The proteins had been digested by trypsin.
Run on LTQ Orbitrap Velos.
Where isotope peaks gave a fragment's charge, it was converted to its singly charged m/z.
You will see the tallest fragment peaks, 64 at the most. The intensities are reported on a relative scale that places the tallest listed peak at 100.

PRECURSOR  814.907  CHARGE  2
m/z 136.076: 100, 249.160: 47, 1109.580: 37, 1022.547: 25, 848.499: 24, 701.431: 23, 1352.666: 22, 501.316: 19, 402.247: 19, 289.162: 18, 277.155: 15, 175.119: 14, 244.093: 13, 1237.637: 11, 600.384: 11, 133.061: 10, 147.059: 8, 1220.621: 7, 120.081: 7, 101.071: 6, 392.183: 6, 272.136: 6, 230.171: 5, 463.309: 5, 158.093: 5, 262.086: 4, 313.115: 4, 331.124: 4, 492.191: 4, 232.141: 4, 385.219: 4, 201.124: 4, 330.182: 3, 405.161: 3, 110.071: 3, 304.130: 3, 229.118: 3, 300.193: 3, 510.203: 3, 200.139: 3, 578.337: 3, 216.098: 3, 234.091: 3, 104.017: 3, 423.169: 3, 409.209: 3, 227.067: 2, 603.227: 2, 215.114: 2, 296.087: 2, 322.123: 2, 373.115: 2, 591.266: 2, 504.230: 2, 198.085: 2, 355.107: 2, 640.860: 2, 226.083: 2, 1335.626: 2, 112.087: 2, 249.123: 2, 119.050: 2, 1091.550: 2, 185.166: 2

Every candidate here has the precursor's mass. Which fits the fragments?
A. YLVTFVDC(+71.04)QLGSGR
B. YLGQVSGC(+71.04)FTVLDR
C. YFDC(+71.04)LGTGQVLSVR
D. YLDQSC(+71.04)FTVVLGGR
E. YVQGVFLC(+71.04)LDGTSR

Best fit: D
b and y ions matched in the spectrum: 4 for A, 3 for B, 2 for C, 14 for D and 1 for E.

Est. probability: 99%
Peak annotations: 101.071 (imm(Q)), 112.087 (imm(R-NH3)), 120.081 (imm(F)), 136.076 (imm(Y)), 158.093 (y1-NH3), 175.119 (y1), 198.085 (internal QS-H2O), 201.124 (internal TV), 215.114 (y2-NH3), 216.098 (internal QS), 229.118 (internal LD), 232.141 (y2), 234.091 (internal SC(+71.04)-CO), 244.093 (internal DQ), 249.123 (internal FT), 249.160 (a2), 262.086 (internal SC(+71.04)), 272.136 (y3-NH3), 277.155 (b2), 289.162 (y3), 300.193 (internal TVV), 313.115 (internal DQS-H2O), 322.123 (internal C(+71.04)F), 331.124 (internal DQS), 385.219 (y4-NH3), 392.183 (b3), 402.247 (y4), 405.161 (internal C(+71.04)FT-H2O), 423.169 (internal C(+71.04)FT), 501.316 (y5), 510.203 (internal SC(+71.04)FT), 600.384 (y6), 701.431 (y7), 848.499 (y8), 1022.547 (y9), 1109.580 (y10), 1220.621 (y11-NH3), 1237.637 (y11), 1335.626 (y12-NH3), 1352.666 (y12)